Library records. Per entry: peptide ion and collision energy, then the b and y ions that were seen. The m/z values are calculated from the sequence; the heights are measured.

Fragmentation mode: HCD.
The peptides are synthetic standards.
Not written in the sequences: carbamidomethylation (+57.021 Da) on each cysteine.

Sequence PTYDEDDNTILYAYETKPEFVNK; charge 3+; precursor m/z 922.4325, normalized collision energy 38
733.388 (rel. 100) y6
199.108 (rel. 46) b2
261.156 (rel. 46) y2
477.198 (rel. 40) b4
836.294 (rel. 29) b7
721.268 (rel. 23) b6
507.293 (rel. 22) y4
147.113 (rel. 19) y1
1051.385 (rel. 18) b9
962.531 (rel. 16) y8
360.224 (rel. 16) y3
861.483 (rel. 15) y7
606.241 (rel. 14) b5
1325.674 (rel. 14) y11
950.337 (rel. 11) b8
1254.636 (rel. 10) y10
1091.573 (rel. 9) y9
1488.737 (rel. 8) y12
1164.469 (rel. 8) b10
636.335 (rel. 6) y5
1277.553 (rel. 5) b11
362.171 (rel. 5) b3
1601.821 (rel. 4) y13
254.150 (rel. 3) y4^2+

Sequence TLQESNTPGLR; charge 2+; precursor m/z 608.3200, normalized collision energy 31
873.442 (rel. 100) y8
442.277 (rel. 78) y4
1001.501 (rel. 71) y9
744.400 (rel. 62) y7
215.139 (rel. 49) b2
774.363 (rel. 31) b7
501.254 (rel. 24) y9^2+
175.119 (rel. 23) y1
657.368 (rel. 22) y6
343.198 (rel. 20) b3
543.325 (rel. 16) y5
272.166 (rel. 13) y5^2+
345.224 (rel. 7) y3
472.240 (rel. 7) b4

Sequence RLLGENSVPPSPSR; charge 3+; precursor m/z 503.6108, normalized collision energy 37
640.341 (rel. 100) y6
543.289 (rel. 45) y5
770.416 (rel. 36) b7
320.674 (rel. 32) y6^2+
569.341 (rel. 19) b5
683.383 (rel. 19) b6
272.148 (rel. 10) y5^2+
446.236 (rel. 8) y4
869.484 (rel. 8) b8
359.204 (rel. 7) y3
175.119 (rel. 7) y1
383.277 (rel. 7) b3
440.298 (rel. 6) b4
385.711 (rel. 5) b7^2+
270.192 (rel. 3) b2
262.151 (rel. 2) y2
180.106 (rel. 1) y3^2+
739.410 (rel. 1) y7

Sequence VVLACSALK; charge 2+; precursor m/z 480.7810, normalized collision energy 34
762.418 (rel. 100) y7
649.334 (rel. 48) y6
199.144 (rel. 45) b2
578.297 (rel. 26) y5
418.266 (rel. 14) y4
861.486 (rel. 13) y8
260.197 (rel. 9) y2
331.234 (rel. 9) y3
147.113 (rel. 7) y1
312.228 (rel. 3) b3
381.713 (rel. 2) y7^2+
289.652 (rel. 1) y5^2+